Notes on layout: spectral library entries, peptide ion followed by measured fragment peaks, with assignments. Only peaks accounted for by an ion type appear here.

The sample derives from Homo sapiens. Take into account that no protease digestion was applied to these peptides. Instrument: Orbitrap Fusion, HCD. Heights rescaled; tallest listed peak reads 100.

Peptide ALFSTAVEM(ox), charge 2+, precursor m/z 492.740
84.044 / 12 = immonium E-H2O,
86.096 / 100 = immonium L/I,
120.081 / 53 = immonium F,
143.118 / 18 = internal AV-CO,
157.133 / 44 = a2,
166.053 / 41 = y1,
171.113 / 9 = internal AV,
185.128 / 25 = b2,
277.085 / 26 = y2-H2O,
295.096 / 20 = y2,
394.165 / 9 = y3,
653.282 / 7 = y6,
800.350 / 20 = y7
Assignment confidence: secure, 99%

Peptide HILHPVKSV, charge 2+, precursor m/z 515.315
84.080 / 100 = immonium K-NH3,
86.096 / 75 = immonium L/I,
110.071 / 81 = immonium H,
223.155 / 60 = a2,
251.150 / 52 = b2,
333.213 / 21 = y3,
346.223 / 32 = b3-H2O,
364.234 / 23 = b3,
413.258 / 13 = b7++,
456.774 / 13 = b8++,
473.298 / 13 = a4,
501.294 / 30 = b4,
529.335 / 20 = y5,
697.414 / 16 = b6,
779.476 / 18 = y7
Assignment confidence: secure, 99%

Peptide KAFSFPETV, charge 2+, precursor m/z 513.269
84.081 / 68 = immonium K-NH3,
118.086 / 48 = y1,
120.081 / 100 = immonium F,
199.108 / 8 = internal PE-CO,
201.123 / 11 = y2-H2O,
219.134 / 62 = y2,
227.103 / 19 = internal PE,
328.151 / 9 = internal PET,
347.208 / 10 = b3,
416.229 / 8 = b4-H2O,
427.219 / 16 = y4-H2O,
445.229 / 31 = y4,
454.730 / 22 = b8++,
504.265 / 53 = precursor-H2O++,
563.298 / 13 = b5-H2O,
581.309 / 64 = b5,
807.403 / 66 = b7,
890.440 / 11 = b8-H2O,
908.450 / 45 = b8
Assignment confidence: secure, 99%